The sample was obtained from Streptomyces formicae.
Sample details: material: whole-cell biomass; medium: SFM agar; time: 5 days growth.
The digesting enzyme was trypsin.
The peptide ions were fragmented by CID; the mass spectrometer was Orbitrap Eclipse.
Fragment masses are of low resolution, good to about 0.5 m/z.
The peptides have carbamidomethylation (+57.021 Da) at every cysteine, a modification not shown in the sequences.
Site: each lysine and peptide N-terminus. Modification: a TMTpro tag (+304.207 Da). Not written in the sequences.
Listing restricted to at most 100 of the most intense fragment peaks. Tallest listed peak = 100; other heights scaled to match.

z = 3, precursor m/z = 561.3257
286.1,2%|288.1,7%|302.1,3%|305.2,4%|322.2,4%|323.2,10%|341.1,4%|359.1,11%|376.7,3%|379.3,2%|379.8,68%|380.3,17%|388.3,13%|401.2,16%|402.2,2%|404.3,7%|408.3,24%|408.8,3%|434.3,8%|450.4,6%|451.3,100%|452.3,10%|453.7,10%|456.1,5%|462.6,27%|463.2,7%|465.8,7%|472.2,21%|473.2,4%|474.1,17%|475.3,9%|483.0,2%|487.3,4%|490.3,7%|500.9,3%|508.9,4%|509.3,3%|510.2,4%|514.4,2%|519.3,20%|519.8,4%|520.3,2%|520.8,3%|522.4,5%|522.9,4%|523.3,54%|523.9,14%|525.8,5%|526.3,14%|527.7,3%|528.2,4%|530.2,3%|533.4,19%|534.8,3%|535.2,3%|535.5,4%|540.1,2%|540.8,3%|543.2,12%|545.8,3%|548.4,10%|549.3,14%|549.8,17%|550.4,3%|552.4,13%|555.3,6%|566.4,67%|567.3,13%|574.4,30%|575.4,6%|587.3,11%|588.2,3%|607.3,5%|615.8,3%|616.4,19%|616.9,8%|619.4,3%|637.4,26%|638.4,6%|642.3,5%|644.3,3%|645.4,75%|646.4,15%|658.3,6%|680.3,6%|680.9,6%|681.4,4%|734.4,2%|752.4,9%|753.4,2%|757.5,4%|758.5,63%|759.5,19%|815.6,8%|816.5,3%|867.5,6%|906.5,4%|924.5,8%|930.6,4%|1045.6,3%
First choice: VAVAIGDDADK
Assignment confidence: confident
Runners-up: n/a
Modified residues: only the fixed ones; Formula: C61[13C]14H126N14[15N]4O24; Calculated monoisotopic mass: 1680.9543 Da; Precursor mass error: +0.5 ppm; Source protein: Tellurium resistance protein (KY5_6287, A0A291QIN6); Protein positions: 158-168; Taxon: Streptomyces formicae; Measured neutral mass: 1680.955 Da; Residues whose order the peaks leave open: A2-V3
Peaks accounted for: 451.3 -> y1 +K | 566.4 -> y2 +D | 637.4 -> y3 +A | 752.4 -> y4 +D | 867.5 -> y5 +D | 924.5 -> y6 +G | 462.6 -> y6 2+ | 519.3 -> y7 2+ +I | 404.3 -> b1 +V | 574.4 -> b3 +AV | 645.4 -> b4 +A | 758.5 -> b5 +I | 379.8 -> b5 2+ | 815.6 -> b6 +G | 408.3 -> b6 2+ | 930.6 -> b7 +D | 1045.6 -> b8 +D | 523.3 -> b8 2+ | 616.4 -> b10 2+ +AD | 548.4 -> y2-H2O | 549.3 -> y2-NH3 | 619.4 -> y3-H2O | 734.4 -> y4-H2O | 453.7 -> y6-H2O 2+ | 549.8 -> b9-H2O 2+ | 452.3 -> y1 13C | 567.3 -> y2 13C | 575.4 -> b3 13C | 638.4 -> y3 13C | 646.4 -> b4 13C | 753.4 -> y4 13C | 759.5 -> b5 13C | 816.5 -> b6 13C